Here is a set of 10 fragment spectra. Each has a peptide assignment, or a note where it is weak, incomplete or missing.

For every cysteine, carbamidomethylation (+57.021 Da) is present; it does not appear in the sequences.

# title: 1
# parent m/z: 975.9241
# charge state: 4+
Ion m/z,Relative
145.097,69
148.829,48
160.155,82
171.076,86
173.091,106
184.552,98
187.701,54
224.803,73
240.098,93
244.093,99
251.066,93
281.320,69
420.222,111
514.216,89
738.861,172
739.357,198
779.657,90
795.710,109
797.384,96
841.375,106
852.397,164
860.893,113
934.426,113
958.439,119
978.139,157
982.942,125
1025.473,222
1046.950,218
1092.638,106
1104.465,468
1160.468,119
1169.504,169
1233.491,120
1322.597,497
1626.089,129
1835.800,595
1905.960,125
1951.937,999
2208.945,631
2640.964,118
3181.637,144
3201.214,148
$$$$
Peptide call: TAMSTPHVAEPAENEQDEQDEN(+0.98)GAEASADLRADAMAK, 40%
Precursor neutral mass: 3899.667 Da
Peak annotations: 145.097 a2, 173.091 b2, 244.093 internal-N(+0.98)GA, 420.222 y4, 738.861 y15^2+, 739.357 y15^2+ isotope, 860.893 y17^2+, 1025.473 b10, 1046.950 y20^2+, 1104.465 y21^2+, 1322.597 b13, 1835.800 y18

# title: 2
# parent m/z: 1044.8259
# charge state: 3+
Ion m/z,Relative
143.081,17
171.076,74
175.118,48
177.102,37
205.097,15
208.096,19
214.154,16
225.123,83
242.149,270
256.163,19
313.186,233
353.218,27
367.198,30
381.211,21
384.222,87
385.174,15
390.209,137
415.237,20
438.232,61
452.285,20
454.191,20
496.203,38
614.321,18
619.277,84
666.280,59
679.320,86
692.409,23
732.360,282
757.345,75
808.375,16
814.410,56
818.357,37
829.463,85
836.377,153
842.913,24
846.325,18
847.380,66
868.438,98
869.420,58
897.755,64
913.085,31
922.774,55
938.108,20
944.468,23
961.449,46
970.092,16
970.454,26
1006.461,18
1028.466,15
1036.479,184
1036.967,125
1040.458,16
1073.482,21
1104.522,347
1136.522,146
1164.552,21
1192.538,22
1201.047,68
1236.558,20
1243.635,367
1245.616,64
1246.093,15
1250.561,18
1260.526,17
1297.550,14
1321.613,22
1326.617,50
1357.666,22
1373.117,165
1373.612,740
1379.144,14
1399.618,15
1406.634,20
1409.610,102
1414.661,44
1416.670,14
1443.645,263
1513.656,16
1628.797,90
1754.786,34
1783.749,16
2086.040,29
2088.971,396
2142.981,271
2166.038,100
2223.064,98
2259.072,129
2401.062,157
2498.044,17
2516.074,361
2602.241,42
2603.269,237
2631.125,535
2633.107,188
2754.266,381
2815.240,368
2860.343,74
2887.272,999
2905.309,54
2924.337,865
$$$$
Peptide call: AAGLATMISTMRPDIDNM(+15.99)DEYVRNTTAR selected as M+3, 30%; alternatively AAGLATMISTM(+15.99)RPDIDNMDEYVRNTTAR selected as M+3, 10%
Precursor neutral mass: 3131.456 Da (M+3 peak)
Peak annotations (top candidate): 143.081 b2, 175.118 y1, 313.186 b4, 384.222 b5, 1192.538 y20-NH3^2+, 1201.047 y20^2+, 1373.612 y23^2+, 1416.670 b14, 2401.062 y20

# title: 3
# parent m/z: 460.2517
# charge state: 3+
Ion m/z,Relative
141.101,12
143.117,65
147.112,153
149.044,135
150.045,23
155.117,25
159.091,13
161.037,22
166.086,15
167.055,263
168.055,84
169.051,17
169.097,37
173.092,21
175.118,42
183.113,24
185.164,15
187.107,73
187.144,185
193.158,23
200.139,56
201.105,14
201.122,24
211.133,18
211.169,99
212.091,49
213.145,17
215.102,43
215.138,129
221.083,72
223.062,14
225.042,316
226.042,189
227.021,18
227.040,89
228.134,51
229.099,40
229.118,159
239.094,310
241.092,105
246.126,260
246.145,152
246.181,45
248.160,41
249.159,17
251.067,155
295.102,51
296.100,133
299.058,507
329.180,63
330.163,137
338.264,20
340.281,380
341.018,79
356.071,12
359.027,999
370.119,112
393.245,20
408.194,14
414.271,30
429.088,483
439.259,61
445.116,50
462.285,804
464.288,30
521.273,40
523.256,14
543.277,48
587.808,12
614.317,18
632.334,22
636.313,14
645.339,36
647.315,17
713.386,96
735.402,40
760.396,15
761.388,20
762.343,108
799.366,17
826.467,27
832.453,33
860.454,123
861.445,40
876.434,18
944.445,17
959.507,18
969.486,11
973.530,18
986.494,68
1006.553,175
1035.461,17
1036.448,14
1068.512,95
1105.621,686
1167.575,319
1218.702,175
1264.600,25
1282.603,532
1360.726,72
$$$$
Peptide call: CLVEK(+14.02)GDVAFVK, 90%
Mods: methylation on K5 | Precursor mass error: +0.5 ppm | Bonds covered: 9 of 11 | Precursor neutral mass: 1377.733 Da
Peak annotations: 147.112 y1, 246.126 a2, 246.181 y2, 393.245 y3, 439.259 y8^2+, 464.288 y4, 735.402 y7, 799.366 b7-NH3, 986.494 b9, 1006.553 y9, 1105.621 y10, 1218.702 y11

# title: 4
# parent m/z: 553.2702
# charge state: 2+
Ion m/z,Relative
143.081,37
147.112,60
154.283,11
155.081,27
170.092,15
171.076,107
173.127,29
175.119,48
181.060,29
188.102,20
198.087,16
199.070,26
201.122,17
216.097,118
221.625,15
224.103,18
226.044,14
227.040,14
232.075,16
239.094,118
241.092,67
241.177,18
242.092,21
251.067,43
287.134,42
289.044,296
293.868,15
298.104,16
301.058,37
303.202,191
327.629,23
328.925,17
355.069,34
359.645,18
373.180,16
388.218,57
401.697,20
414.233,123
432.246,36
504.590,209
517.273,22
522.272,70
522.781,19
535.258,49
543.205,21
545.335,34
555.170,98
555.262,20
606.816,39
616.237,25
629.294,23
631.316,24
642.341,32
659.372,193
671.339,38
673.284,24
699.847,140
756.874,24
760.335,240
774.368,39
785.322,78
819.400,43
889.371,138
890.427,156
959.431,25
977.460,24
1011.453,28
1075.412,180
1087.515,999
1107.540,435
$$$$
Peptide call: QSACNLEK(+27.99)K, 90%
Mods: formylation on K8 | Precursor mass error: +2.2 ppm | Bonds covered: 8 of 8 | Precursor neutral mass: 1104.526 Da
Peak annotations: 147.112 y1, 188.102 a2, 198.087 b2-H2O, 199.070 b2-NH3, 216.097 b2, 287.134 b3, 303.202 y2, 401.697 y6-NH3^2+, 414.233 y3-H2O, 432.246 y3, 543.205 b5-H2O, 545.335 y4, 642.341 y5-NH3, 659.372 y5, 785.322 b7-H2O, 819.400 y6, 890.427 y7, 959.431 b8, 977.460 y8

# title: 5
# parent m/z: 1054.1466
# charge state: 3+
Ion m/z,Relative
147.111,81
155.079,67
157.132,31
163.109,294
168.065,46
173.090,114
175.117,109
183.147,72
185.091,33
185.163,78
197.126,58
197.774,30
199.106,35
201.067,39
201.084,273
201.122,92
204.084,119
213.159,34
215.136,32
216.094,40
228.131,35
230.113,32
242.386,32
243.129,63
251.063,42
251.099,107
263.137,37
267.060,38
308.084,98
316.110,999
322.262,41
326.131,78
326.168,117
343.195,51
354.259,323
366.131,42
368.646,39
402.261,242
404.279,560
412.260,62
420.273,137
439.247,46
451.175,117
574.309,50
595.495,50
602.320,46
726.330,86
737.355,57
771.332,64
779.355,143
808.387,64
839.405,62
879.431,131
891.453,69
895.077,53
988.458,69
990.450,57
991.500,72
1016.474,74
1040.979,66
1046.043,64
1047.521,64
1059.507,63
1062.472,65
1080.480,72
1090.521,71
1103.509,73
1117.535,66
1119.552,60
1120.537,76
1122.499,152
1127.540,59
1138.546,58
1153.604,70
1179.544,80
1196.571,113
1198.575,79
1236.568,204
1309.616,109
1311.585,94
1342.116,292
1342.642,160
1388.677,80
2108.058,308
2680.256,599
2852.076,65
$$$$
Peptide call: AEDYPIDLYYLM(+15.99)DLSYSMKDDLEN(+0.98)VK, 40%
Precursor neutral mass: 3159.418 Da
Peak annotations: 147.111 y1, 173.090 a2, 201.084 b2, 316.110 b3, 326.168 internal-PID, 343.195 y3-H2O, 1040.979 y17^2+, 1062.472 b9-H2O, 1080.480 b9, 1122.499 y18^2+, 1179.544 y10, 1236.568 y20^2+, 1342.642 y11

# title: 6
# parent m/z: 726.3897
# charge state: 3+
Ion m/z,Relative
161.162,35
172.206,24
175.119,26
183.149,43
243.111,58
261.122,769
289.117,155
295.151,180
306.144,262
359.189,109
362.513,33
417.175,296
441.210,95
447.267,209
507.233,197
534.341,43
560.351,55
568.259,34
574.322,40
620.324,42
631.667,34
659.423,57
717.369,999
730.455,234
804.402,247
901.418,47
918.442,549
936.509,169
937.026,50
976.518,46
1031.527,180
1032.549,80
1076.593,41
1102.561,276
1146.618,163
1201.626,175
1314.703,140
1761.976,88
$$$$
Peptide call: (+26.02)-DFQPVLHLVALNSPLSGGMR, 85%
Mods: an acetaldehyde adduct on the N-terminus | Precursor mass error: +0.4 ppm | Bonds covered: 13 of 19 | Precursor neutral mass: 2176.147 Da
Peak annotations: 175.119 y1, 261.122 a2, 289.117 b2, 359.189 y7^2+, 417.175 b3, 447.267 internal-PVLH, 507.233 y5, 560.351 internal-PVLHL, 620.324 y6, 659.423 internal-PVLHLV, 717.369 y7, 804.402 y8, 901.418 y9-NH3, 918.442 y9, 936.509 b18^2+, 976.518 b8, 1031.527 y10, 1102.561 y11, 1146.618 b10, 1201.626 y12, 1314.703 y13

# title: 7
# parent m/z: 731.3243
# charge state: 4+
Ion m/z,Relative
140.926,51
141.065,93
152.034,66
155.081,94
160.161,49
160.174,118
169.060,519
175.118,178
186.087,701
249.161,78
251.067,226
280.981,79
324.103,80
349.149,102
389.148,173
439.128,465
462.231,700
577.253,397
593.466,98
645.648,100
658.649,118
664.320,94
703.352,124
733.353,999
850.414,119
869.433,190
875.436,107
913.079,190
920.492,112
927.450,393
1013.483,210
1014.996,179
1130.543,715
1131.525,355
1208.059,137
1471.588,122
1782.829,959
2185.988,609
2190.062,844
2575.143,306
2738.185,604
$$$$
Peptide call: GQYCDICTAAN(+0.98)SNKAHPASNAIDGTER, 45%; alternatively GQYCDICTAANSN(+0.98)KAHPASNAIDGTER, 30%; alternatively GQYCDICTAANSNKAHPASN(+0.98)AIDGTER, 5%
Precursor neutral mass: 2921.268 Da
Peak annotations (top candidate): 169.060 b2-NH3, 175.118 y1, 186.087 b2, 324.103 internal-YC, 349.149 b3, 389.148 internal-CDI, 439.128 internal-YCD, 462.231 y4, 577.253 y5, 875.436 y8, 913.079 y25^3+, 927.450 y18^2+, 1013.483 y20^2+, 1130.543 y11, 1782.829 y17, 2185.988 y21

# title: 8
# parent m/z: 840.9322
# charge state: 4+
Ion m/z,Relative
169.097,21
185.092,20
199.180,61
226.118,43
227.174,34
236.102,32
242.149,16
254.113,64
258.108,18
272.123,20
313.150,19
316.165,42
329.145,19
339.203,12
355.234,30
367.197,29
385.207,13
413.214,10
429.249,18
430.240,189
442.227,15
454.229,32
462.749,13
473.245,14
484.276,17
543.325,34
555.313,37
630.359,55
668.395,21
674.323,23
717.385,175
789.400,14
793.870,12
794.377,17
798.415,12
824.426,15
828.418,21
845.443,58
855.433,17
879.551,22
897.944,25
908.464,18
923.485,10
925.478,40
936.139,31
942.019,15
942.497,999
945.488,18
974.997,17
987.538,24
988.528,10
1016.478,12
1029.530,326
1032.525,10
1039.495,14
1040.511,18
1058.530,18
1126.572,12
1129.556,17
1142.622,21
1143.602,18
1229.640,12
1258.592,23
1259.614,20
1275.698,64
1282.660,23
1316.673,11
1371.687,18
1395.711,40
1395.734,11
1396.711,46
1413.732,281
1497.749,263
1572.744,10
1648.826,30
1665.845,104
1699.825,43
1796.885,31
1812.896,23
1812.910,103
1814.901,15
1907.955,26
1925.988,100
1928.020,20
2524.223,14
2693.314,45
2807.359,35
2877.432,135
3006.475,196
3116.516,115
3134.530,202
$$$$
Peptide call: unknown
Precursor neutral mass: 3359.700 Da

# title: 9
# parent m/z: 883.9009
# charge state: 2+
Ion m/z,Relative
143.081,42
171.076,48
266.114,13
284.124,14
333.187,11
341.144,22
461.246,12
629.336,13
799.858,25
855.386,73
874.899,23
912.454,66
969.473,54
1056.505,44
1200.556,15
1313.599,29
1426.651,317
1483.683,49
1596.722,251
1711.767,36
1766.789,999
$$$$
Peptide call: GP(+15.99)P(+15.99)GP(+15.99)P(+15.99)GSSGP(+15.99)P(+15.99)GPAGATGR, 70%
Precursor neutral mass: 1765.787 Da
Peak annotations: 143.081 a2, 171.076 b2, 266.114 b3-H2O, 284.124 b3, 333.187 y3, 341.144 b4, 461.246 y5, 629.336 y7, 855.386 y19^2+, 874.899 prec-H2O^2+, 912.454 y10, 969.473 y11, 1056.505 y12, 1200.556 y14, 1313.599 y15, 1426.651 y16, 1483.683 y17, 1596.722 y18, 1766.789 prec

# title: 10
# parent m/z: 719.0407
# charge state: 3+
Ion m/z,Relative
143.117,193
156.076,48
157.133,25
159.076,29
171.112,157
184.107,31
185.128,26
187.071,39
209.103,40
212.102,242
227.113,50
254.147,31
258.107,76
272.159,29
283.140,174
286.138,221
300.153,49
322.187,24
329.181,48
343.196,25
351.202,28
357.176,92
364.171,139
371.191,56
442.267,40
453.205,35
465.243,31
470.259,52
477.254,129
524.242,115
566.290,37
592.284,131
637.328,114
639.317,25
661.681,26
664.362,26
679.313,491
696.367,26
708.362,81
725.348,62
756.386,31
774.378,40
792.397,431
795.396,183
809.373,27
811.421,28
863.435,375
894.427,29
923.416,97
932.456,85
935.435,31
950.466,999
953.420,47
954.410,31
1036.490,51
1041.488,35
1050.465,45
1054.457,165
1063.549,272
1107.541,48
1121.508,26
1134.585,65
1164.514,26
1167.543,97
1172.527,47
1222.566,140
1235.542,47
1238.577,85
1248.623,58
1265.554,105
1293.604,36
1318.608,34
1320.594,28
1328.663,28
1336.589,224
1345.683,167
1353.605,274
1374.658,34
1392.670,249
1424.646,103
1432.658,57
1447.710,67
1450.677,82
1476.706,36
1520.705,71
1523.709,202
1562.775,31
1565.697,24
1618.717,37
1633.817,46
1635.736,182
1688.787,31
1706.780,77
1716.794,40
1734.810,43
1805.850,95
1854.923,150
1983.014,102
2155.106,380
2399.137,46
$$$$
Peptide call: ATKEQLK(+14.02)AVMDDFAAFVEK, 15%; alternatively ATK(+14.02)EQLKAVMDDFAAFVEK, 10%
Precursor neutral mass: 2154.100 Da
Peak annotations (top candidate): 661.681 y17^3+, 664.362 y6, 811.421 y7, 863.435 y15^2+, 1041.488 y9, 1172.527 y10, 1562.775 b14, 1633.817 b15, 1854.923 y16, 1983.014 y17, 2155.106 prec

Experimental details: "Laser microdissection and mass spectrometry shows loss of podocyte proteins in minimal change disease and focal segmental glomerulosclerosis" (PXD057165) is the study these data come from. The sample under study is from Homo sapiens. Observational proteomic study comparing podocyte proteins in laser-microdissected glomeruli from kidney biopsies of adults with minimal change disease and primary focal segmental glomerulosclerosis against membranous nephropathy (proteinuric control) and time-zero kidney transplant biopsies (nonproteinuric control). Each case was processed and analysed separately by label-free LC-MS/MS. FFPE kidney sections on PEN slides, deparaffinized; glomeruli laser-microdissected; proteins extracted by heating at 98°C in Tris/zwittergent, reduced with TCEP, alkylated with iodoacetamide, digested with trypsin/LysC; label-free LC-MS/MS on Q Exactive. Enzyme used for proteolysis: trypsin. The experiment used Q Exactive as its mass spectrometer.